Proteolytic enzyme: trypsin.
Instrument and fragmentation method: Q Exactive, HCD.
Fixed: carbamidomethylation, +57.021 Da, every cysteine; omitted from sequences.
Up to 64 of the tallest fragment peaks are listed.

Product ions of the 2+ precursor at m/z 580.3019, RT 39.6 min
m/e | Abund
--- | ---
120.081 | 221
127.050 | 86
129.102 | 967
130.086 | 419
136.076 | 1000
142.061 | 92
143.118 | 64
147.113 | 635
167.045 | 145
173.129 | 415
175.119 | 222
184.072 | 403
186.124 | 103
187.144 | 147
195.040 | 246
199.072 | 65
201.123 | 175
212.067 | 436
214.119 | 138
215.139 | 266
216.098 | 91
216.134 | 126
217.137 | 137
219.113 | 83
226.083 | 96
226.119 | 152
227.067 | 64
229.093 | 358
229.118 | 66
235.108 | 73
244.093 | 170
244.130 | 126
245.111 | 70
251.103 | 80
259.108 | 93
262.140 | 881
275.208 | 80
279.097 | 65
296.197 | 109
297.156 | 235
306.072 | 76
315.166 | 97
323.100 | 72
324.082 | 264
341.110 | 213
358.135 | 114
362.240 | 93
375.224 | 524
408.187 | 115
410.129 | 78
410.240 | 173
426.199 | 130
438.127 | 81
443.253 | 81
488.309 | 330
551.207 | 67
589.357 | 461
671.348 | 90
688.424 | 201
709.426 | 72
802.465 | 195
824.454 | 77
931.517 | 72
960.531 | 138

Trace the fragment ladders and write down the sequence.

Charge 2+ and m/z 580.3019 put the neutral mass of the precursor at 1158.589 Da.

The y-ion series, read from the C-terminus, with a start of 19.018 (water plus a proton):
y1 147.113: +128.095 = K
y2 262.140: +115.027 = D
y3 375.224: +113.084 = L/I
y4 488.309: +113.085 = L/I
y5 589.357: +101.048 = T
y6 688.424: +99.067 = V
y7 802.465: +114.041 = N
y8 931.517: +129.052 = E
Final y -> MH+: 228.08 = a gap that could be M + P, or N + N

The b ions, taken from the N-terminus, build up from a proton (1.007):
b2 229.093: +228.086 = a gap that could be M + P, or N + N
b3 358.135: +129.042 = E

Partial sequence: {228.086}ENVTLLDK. Each L may be isoleucine.

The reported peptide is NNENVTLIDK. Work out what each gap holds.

NN weighs 228.086, for the gap of 228.086.
Total: 1158.588 Da calculated, 1158.589 Da from the precursor.

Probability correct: 99%
Peak identities: 129.102 is y1-H2O, 130.086 is y1-NH3, 147.113 is y1, 212.067 is b2-NH3, 229.093 is b2, 244.130 is y2-H2O, 245.111 is y2-NH3, 262.140 is y2, 297.156 is internal NVT-H2O, 315.166 is internal NVT, 341.110 is b3-NH3, 358.135 is b3, 375.224 is y3, 443.253 is internal TLID, 488.309 is y4, 589.357 is y5, 688.424 is y6, 802.465 is y7, 931.517 is y8